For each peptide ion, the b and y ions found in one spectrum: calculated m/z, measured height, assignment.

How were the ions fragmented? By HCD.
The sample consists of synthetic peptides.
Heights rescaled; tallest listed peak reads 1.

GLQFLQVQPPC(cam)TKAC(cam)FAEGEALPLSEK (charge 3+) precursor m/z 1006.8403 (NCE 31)
147.113 (0.06) <y1>
171.113 (0.13) <b2>
276.155 (0.04) <y2>
299.171 (0.48) <b3>
363.187 (0.22) <y3>
446.240 (0.24) <b4>
476.271 (0.03) <y4>
559.324 (0.15) <b5>
573.324 (1.00) <y5>
686.408 (0.10) <y6>
687.382 (0.10) <b6>
757.445 (0.08) <y7>
786.451 (0.12) <b7>
825.414 (0.03) <y15++>
886.488 (0.02) <y8>
914.509 (0.05) <b8>
943.509 (0.11) <y9>
1004.479 (0.08) <y18++>
1053.006 (0.59) <y19++>
1072.552 (0.06) <y10>
1117.035 (0.02) <y20++>
1143.589 (0.06) <y11>
1166.569 (0.02) <y21++>
1167.056 (0.04) <b21++>
1223.598 (0.03) <b22++>
1230.599 (0.02) <y22++>
1290.658 (0.03) <y12>
1360.675 (0.01) <y24++>
1450.688 (0.04) <y13>
1521.725 (0.05) <y14>

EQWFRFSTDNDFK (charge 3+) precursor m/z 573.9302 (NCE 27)
147.113 (0.07) <y1>
258.108 (0.10) <b2>
294.181 (0.28) <y2>
370.167 (0.02) <y6++>
409.208 (0.02) <y3>
444.188 (0.01) <b3>
523.251 (0.09) <y4>
565.267 (0.38) <y9++>
638.278 (0.10) <y5>
638.801 (0.61) <y10++>
731.841 (1.00) <y11++>
739.326 (0.16) <y6>
795.870 (0.03) <y12++>
826.358 (0.08) <y7>
973.426 (0.05) <y8>

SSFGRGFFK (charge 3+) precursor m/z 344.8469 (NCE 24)
147.113 (0.18) <y1>
175.071 (0.15) <b2>
294.181 (0.05) <y2>
356.200 (0.26) <y6++>
429.735 (1.00) <y7++>
473.251 (0.69) <y8++>
711.394 (0.07) <y6>

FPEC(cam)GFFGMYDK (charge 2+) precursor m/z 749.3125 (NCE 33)
147.113 (0.43) <y1>
245.128 (0.25) <b2>
262.140 (0.42) <y2>
374.171 (0.17) <b3>
425.203 (0.30) <y3>
534.202 (0.03) <b4>
556.244 (0.09) <y4>
562.731 (0.04) <y9++>
591.223 (0.07) <b5>
613.265 (0.41) <y5>
675.778 (1.00) <y11++>
738.292 (0.08) <b6>
760.333 (0.32) <y6>
907.402 (0.13) <y7>
942.381 (0.06) <b8>
964.423 (0.46) <y8>
1124.454 (0.60) <y9>
1236.485 (0.05) <b10>
1253.497 (0.48) <y10>
1350.549 (0.12) <y11>

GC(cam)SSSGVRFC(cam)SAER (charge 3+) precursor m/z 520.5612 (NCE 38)
175.119 (0.38) <y1>
218.059 (0.11) <b2>
304.162 (0.02) <y2>
375.199 (0.04) <y3>
462.231 (0.11) <y4>
463.219 (0.06) <y7++>
512.753 (0.05) <y8++>
541.264 (0.16) <y9++>
584.780 (0.23) <y10++>
622.261 (0.04) <y5>
628.296 (0.31) <y11++>
671.812 (1.00) <y12++>
769.330 (0.11) <y6>
925.431 (0.02) <y7>

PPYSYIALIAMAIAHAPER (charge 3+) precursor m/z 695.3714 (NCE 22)
175.119 (0.43) <y1>
305.159 (0.14) <y5++>
340.677 (0.10) <y6++>
397.219 (0.29) <y7++>
401.214 (0.40) <y3>
472.251 (0.51) <y4>
498.258 (0.12) <y9++>
533.777 (0.17) <y10++>
609.310 (0.92) <y5>
680.347 (1.00) <y6>
682.379 (0.16) <y13++>
793.432 (0.56) <y7>
806.931 (0.68) <b15++>
820.453 (0.11) <y15++>
842.450 (0.88) <b16++>
863.969 (0.16) <y16++>
864.469 (0.71) <y8>
905.477 (0.40) <b8>
945.501 (0.42) <y17++>
955.498 (0.53) <b18++>
994.027 (0.53) <y18++>
995.509 (0.18) <y9>
1089.598 (0.49) <b10>
1291.676 (0.30) <b12>

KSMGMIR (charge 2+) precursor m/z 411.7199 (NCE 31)
175.119 (0.19) <y1>
216.134 (0.03) <b2>
288.203 (0.02) <y2>
419.243 (0.02) <y3>
476.265 (0.21) <y4>
535.237 (0.01) <b5>
607.305 (0.41) <y5>
694.337 (1.00) <y6>